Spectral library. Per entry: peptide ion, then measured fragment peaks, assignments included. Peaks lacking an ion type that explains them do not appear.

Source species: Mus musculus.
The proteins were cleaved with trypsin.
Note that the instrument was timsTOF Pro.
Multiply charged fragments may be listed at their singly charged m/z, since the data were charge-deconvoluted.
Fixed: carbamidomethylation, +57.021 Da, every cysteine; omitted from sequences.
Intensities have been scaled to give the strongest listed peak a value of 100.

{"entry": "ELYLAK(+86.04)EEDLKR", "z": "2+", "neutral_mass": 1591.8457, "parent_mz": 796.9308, "m_z": [215.141, 406.197, 519.282, 537.790, 594.333, 660.360, 789.406, 804.454, 1003.554, 1074.578, 1350.716, 1592.850], "int": [1, 2, 1, 2, 2, 1, 5, 1, 2, 2, 4, 100], "annotation": ["a2", "b3", "b4", "y8²⁺", "y9²⁺", "y5", "y6", "b6", "y7", "y8", "y10", "prec"]}
How sure: highly likely, 90%

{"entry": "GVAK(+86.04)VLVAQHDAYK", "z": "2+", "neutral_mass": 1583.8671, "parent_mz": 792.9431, "m_z": [442.268, 541.336, 654.418, 714.898, 753.487, 761.359, 832.395, 931.462, 1044.546, 1143.618, 1357.755, 1584.878], "int": [3, 4, 3, 2, 3, 3, 8, 7, 11, 3, 3, 100], "annotation": ["b4", "b5", "b6", "y12²⁺", "b7", "y6", "y7", "y8", "y9", "y10", "y11", "prec"]}
How sure: highly likely, 90%